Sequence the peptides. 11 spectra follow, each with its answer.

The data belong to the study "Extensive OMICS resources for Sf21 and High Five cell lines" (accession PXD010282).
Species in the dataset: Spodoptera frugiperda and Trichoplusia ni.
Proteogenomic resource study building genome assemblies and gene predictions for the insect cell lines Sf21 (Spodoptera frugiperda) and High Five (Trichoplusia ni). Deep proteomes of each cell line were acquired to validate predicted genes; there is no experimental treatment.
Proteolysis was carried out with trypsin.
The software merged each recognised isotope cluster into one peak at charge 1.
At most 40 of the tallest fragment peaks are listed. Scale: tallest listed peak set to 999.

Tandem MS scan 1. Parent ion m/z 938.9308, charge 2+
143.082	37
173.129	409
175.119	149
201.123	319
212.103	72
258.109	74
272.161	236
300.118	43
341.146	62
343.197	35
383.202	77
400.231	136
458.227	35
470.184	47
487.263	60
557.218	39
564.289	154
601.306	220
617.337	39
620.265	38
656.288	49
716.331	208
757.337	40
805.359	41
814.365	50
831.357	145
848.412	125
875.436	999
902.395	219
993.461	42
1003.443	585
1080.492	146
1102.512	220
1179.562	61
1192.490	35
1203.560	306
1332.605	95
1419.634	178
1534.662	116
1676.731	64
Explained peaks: 175.119 (y1 +R), 400.231 (y3 +PQ), 487.263 (y4 +S), 601.306 (y5 +N), 716.331 (y6 +D), 831.357 (y7 +D), 902.395 (y8 +A), 1003.443 (y9 +T), 1102.512 (y10 +V), 1203.560 (y11 +T), 1332.605 (y12 +E), 1419.634 (y13 +S), 1534.662 (y14 +D), 1676.731 (y16 +AA), 201.123 (b2 +TV), 272.161 (b3 +A), 343.197 (b4 +A), 458.227 (b5 +D), 383.202 (y3-NH3), 656.288 (b7-H2O), 757.337 (b8-H2O), 173.129 (a2), 143.082 (AA internal), 258.109 (AAD internal)
Peptide: TVAADSETVTADDNSPQR - firm, 99%
Chemical formula: C74H121N23O34; Monoisotopic mass: 1875.8446 Da; Mass error: +1.3 ppm; Share of listed intensity explained: 67%

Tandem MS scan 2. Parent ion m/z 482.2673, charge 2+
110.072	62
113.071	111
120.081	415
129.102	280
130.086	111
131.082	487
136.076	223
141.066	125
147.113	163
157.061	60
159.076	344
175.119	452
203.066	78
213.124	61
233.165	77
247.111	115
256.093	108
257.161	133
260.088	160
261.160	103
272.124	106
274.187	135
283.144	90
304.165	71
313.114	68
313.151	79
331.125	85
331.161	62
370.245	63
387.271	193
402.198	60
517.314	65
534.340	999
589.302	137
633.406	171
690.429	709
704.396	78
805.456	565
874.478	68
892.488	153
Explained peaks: 175.119 (y1 +R), 274.187 (y2 +V), 387.271 (y3 +L), 534.340 (y4 +F), 633.406 (y5 +V), 690.429 (y6 +G), 805.456 (y7 +D), 892.488 (y8 +S), 159.076 (b2 +AS), 331.125 (b4 +DG), 257.161 (y2-NH3), 370.245 (y3-NH3), 517.314 (y4-NH3), 874.478 (y8-H2O), 141.066 (b2-H2O), 256.093 (b3-H2O), 313.114 (b4-H2O), 131.082 (a2), 203.066 (SD internal), 233.165 (FL-CO internal), 260.088 (SDG internal), 261.160 (FL internal), 272.124 (DGV internal), 304.165 (GVF internal), 120.081 (imm F)
Peptide: ASDGVFLVR - firm, 99%
Chemical formula: C43H70N12O13; Monoisotopic mass: 962.5185 Da; Mass error: +1.6 ppm; Share of listed intensity explained: 78%

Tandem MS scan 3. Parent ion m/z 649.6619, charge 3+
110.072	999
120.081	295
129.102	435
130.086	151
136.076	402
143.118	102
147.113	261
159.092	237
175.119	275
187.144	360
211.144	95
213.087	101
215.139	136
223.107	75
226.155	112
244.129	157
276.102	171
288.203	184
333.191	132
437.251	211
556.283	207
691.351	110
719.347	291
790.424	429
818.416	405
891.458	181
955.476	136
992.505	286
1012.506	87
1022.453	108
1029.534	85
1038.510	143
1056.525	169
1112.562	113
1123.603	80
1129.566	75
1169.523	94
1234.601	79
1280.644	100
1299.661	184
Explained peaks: 175.119 (y1 +R), 437.251 (y3 +VY), 891.458 (y7), 992.505 (y8 +T), 1129.566 (y9 +H), 556.283 (b6), 719.347 (b7 +Y), 818.416 (b8 +V), 955.476 (b9 +H), 1056.525 (b10 +T), 1038.510 (b10-H2O), 1280.644 (b12-H2O), 691.351 (a7), 790.424 (a8), 187.144 (TL-CO internal), 213.087 (PD internal), 215.139 (TL internal), 110.072 (imm H), 136.076 (imm Y)
Peptide: RGEGGVYVHTLEPDVYR - good, 90%
Chemical formula: C86H131N25O27; Monoisotopic mass: 1945.9646 Da; Mass error: -0.4 ppm; Share of listed intensity explained: 61%

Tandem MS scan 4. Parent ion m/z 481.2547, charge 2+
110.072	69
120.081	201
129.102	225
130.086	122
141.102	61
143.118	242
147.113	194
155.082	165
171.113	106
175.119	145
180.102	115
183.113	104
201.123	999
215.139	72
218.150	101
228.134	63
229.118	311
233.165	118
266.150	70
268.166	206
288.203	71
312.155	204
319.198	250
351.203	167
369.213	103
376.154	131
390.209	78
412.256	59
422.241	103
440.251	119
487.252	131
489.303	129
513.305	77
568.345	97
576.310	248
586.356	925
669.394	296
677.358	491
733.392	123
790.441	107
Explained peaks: 147.113 (y1 +K), 218.150 (y2 +A), 319.198 (y3 +T), 489.303 (y5 +GL), 586.356 (y6 +P), 733.392 (y7 +M(ox)), 229.118 (b2 +DL), 376.154 (b3 +M(ox)), 129.102 (y1-H2O), 130.086 (y1-NH3), 568.345 (y6-H2O), 669.394 (y7-CH4SO), 312.155 (b3-CH4SO), 201.123 (a2), 143.118 (GL-CO internal), 155.082 (PG internal), 171.113 (GL internal), 215.139 (LT internal), 268.166 (PGL internal), 369.213 (PGLT internal), 440.251 (PGLTA internal)
Peptide: DLM(ox)PGLTAK - firm, 99%
Chemical formula: C41H72N10O14S; Monoisotopic mass: 960.4950 Da; Mass error: -0.2 ppm; Share of listed intensity explained: 67%

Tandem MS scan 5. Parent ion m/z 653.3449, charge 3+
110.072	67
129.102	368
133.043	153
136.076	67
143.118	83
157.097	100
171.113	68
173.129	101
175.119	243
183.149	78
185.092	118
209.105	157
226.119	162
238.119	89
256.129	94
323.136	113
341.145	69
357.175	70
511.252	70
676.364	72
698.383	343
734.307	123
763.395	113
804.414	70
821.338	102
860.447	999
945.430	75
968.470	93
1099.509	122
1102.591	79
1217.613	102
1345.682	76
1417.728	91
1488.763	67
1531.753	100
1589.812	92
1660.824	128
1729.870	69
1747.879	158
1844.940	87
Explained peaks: 175.119 (y1 +R), 676.364 (y6), 763.395 (y7 +S), 860.447 (y8 +P), 1102.591 (y10 +NK), 1217.613 (y11 +D), 1417.728 (y13 +TV), 1488.763 (y14 +A), 1589.812 (y15 +T), 1747.879 (y17 +SA), 1844.940 (y18 +P), 1729.870 (y17-H2O), 183.149 (a2), 157.097 (PS-CO internal), 185.092 (PS internal), 238.119 (PSA-H2O internal), 256.129 (PSA internal), 357.175 (PSAT internal)
Peptide: LPSATATVDNKPSTGTLER - firm, 99%
Chemical formula: C82H140N24O31; Monoisotopic mass: 1957.0116 Da; Mass error: +0.6 ppm; Share of listed intensity explained: 50%

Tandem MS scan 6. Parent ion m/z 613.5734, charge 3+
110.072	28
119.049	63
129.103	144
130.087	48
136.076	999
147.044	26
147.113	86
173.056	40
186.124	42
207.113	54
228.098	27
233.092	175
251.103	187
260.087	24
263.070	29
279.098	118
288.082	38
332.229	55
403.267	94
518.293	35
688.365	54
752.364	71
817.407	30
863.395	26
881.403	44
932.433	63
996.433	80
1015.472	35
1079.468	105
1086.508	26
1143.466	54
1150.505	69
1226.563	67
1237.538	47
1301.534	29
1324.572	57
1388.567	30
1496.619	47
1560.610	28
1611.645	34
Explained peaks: 147.113 (y1 +K), 332.229 (y3 +GK), 403.267 (y4 +A), 518.293 (y5 +D), 752.364 (y7 +SM(ox)), 881.403 (y8 +E), 996.433 (y9 +D), 1143.466 (y10 +M(ox)), 1301.534 (y12 +SA), 1388.567 (y13 +S), 1560.610 (y15 +GD), 279.098 (b2 +YD), 129.103 (y1-H2O), 130.087 (y1-NH3), 688.365 (y7-CH4SO), 817.407 (y8-CH4SO), 863.395 (y8-H2O), 932.433 (y9-CH4SO), 1079.468 (y10-CH4SO), 1150.505 (y11-CH4SO), 1237.538 (y12-CH4SO), 1324.572 (y13-CH4SO), 1496.619 (y15-CH4SO), 1611.645 (y16-CH4SO), 251.103 (a2), 173.056 (DG internal), 186.124 (GK internal), 260.087 (GDS internal), 263.070 (M(ox)D internal), 288.082 (DGD internal), 136.076 (imm Y)
Peptide: YDGDSSAM(ox)DESM(ox)DAGKK - firm, 99%
Chemical formula: C71H111N19O34S2; Monoisotopic mass: 1837.6982 Da; Mass error: +0.1 ppm; Share of listed intensity explained: 85%

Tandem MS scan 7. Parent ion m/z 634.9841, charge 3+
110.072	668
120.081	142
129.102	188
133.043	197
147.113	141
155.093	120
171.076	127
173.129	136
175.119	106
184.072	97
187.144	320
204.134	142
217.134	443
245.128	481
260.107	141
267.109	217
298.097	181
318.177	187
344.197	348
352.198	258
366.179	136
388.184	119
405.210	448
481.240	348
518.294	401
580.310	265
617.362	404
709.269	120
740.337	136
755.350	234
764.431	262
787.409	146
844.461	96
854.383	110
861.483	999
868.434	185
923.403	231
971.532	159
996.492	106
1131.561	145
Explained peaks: 147.113 (y1 +K), 204.134 (y2 +G), 318.177 (y3 +N), 405.210 (y4 +S), 518.294 (y5 +L), 617.362 (y6 +V), 764.431 (y7 +F), 861.483 (y8 +P), 352.198 (b3 +TIH), 481.240 (b4 +E), 580.310 (b5 +V), 740.337 (b6 +C(cam)), 854.383 (b7 +N), 129.102 (y1-H2O), 388.184 (y4-NH3), 844.461 (y8-NH3), 923.403 (b8-H2O), 187.144 (a2), 217.134 (PF-CO internal), 245.128 (PF internal), 260.107 (VC(cam) internal), 267.109 (HE internal), 344.197 (PFV internal), 366.179 (HEV internal), 110.072 (imm H), 120.081 (imm F), 133.043 (imm C(cam))
Peptide: TIHEVC(cam)NSTPFVLSNGK - firm, 99%
Chemical formula: C82H131N23O27S; Monoisotopic mass: 1901.9305 Da; Mass error: -0.0 ppm; Share of listed intensity explained: 81%

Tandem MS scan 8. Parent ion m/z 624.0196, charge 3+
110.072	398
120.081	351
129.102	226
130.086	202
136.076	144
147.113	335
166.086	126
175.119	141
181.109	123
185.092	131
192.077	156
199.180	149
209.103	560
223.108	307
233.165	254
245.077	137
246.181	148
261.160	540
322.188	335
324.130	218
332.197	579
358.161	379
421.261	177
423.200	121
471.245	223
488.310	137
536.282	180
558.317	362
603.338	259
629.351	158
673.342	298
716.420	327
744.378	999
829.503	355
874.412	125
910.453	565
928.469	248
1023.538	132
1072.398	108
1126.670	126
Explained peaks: 147.113 (y1 +K), 716.420 (y6), 829.503 (y7 +L), 1126.670 (y10 +PSI), 209.103 (b2 +AH), 322.188 (b3 +L), 421.261 (b4 +V), 558.317 (b5 +H), 629.351 (b6 +A), 744.378 (b7 +D), 928.469 (b9 +PS), 129.102 (y1-H2O), 130.086 (y1-NH3), 910.453 (b9-H2O), 1023.538 (b10-H2O), 181.109 (a2), 185.092 (PS internal), 245.077 (DE internal), 324.130 (HAD internal), 358.161 (DEL internal), 423.200 (VHAD internal), 471.245 (DELI internal), 110.072 (imm H)
Peptide: AHLVHADPSILVDELIK - firm, 99%
Chemical formula: C85H140N22O25; Monoisotopic mass: 1869.0360 Da; Mass error: +0.5 ppm; Share of listed intensity explained: 63%

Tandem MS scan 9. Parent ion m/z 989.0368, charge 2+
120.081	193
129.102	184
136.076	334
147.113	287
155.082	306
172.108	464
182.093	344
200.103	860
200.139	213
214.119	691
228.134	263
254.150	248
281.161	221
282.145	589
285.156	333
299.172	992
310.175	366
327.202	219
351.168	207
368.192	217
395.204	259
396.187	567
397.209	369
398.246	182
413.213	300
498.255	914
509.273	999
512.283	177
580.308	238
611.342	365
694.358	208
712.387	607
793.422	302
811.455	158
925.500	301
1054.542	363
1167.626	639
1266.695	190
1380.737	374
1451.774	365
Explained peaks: 147.113 (y1 +K), 310.175 (y2 +Y), 397.209 (y3 +S), 498.255 (y4 +T), 611.342 (y5 +I), 712.387 (y6 +T), 811.455 (y7 +V), 925.500 (y8 +N), 1054.542 (y9 +E), 1167.626 (y10 +L), 1266.695 (y11 +V), 1380.737 (y12 +N), 1451.774 (y13 +A), 200.103 (b2 +QA), 299.172 (b3 +V), 413.213 (b4 +N), 129.102 (y1-H2O), 182.093 (b2-H2O), 281.161 (b3-H2O), 282.145 (b3-NH3), 395.204 (b4-H2O), 396.187 (b4-NH3), 509.273 (b5-NH3), 580.308 (b6-NH3), 694.358 (b7-NH3), 793.422 (b8-NH3), 172.108 (a2), 200.139 (NL-CO internal), 214.119 (VN internal), 228.134 (NL internal), 285.156 (AVN internal), 327.202 (VNL internal), 136.076 (imm Y)
Peptide: QAVNLANVLENVTITSYK - firm, 99%
Chemical formula: C87H145N23O29; Monoisotopic mass: 1976.0579 Da; Mass error: +0.6 ppm; Share of listed intensity explained: 90%

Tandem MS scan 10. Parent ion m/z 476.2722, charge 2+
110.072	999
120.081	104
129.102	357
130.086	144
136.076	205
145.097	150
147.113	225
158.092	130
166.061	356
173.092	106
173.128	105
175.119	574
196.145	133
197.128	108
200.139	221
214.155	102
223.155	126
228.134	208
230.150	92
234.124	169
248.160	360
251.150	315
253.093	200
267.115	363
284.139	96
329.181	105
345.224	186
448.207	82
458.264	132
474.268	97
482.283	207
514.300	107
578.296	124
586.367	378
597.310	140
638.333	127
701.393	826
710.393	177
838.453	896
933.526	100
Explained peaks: 175.119 (y1 +R), 586.367 (y5), 701.393 (y6 +D), 838.453 (y7 +H), 251.150 (b2 +IH), 158.092 (y1-NH3), 223.155 (a2), 200.139 (NL-CO internal), 228.134 (NL internal), 253.093 (HD internal), 110.072 (imm H)
Peptide: IHDNLALR - firm, 98%
Chemical formula: C41H70N14O12; Monoisotopic mass: 950.5298 Da; Mass error: +0.1 ppm; Share of listed intensity explained: 51%

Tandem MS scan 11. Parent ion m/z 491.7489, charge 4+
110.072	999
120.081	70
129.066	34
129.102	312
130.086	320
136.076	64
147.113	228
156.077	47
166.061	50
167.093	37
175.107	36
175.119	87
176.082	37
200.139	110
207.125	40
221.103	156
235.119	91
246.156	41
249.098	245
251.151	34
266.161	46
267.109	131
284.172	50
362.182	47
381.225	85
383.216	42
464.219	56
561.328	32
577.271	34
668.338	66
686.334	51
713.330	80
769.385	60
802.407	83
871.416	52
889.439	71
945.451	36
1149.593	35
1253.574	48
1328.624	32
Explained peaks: 147.113 (y1 +K), 284.172 (y2 +H), 381.225 (y3 +P), 668.338 (y6 +GET), 769.385 (y7 +T), 267.109 (b2 +EH), 945.451 (b8), 129.102 (y1-H2O), 130.086 (y1-NH3), 266.161 (y2-H2O), 249.098 (b2-H2O), 362.182 (b3-H2O), 577.271 (b5-H2O), 207.125 (PH-CO internal), 235.119 (PH internal), 251.151 (HL internal), 110.072 (imm H)
Peptide: EHLTNHVNLHTGETPHK - good, 90%
Chemical formula: C84H130N28O27; Monoisotopic mass: 1962.9660 Da; Mass error: +0.2 ppm; Share of listed intensity explained: 68%